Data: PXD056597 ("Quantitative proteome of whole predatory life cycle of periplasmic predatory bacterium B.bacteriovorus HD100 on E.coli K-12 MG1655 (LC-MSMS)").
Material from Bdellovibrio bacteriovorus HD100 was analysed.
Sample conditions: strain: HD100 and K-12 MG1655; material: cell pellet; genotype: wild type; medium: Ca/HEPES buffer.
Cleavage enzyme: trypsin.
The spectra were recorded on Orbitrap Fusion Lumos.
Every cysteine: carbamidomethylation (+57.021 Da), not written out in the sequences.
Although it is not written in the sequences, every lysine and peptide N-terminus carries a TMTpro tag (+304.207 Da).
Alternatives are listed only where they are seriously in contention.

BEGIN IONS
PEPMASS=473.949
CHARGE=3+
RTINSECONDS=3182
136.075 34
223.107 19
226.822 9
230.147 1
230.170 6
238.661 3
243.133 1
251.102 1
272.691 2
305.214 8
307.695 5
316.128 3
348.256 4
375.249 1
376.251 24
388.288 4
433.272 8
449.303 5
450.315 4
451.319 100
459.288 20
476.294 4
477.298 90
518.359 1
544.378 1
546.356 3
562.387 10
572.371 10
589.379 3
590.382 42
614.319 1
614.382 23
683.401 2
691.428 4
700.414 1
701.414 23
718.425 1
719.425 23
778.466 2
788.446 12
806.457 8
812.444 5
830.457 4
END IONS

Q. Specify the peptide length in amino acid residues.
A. It contains 7 residues.

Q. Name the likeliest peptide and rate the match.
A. ATIESYK
Estimated confidence: 0.98

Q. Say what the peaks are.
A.
mz,ion
451.319,y1
614.382,y2
307.695,y2^2+
701.414,y3
830.457,y4
376.251,b1
477.298,b2
590.382,b3
719.425,b4
806.457,b5
683.401,y3-H2O
812.444,y4-H2O
459.288,b2-H2O
572.371,b3-H2O
788.446,b5-H2O
348.256,a1
449.303,a2
562.387,a3
691.428,a4
778.466,a5
223.107,int. SY-CO
243.133,int. IE
251.102,int. SY
136.075,Y immonium
305.214,intact tag

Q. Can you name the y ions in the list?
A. y1, y2, y3 and y4.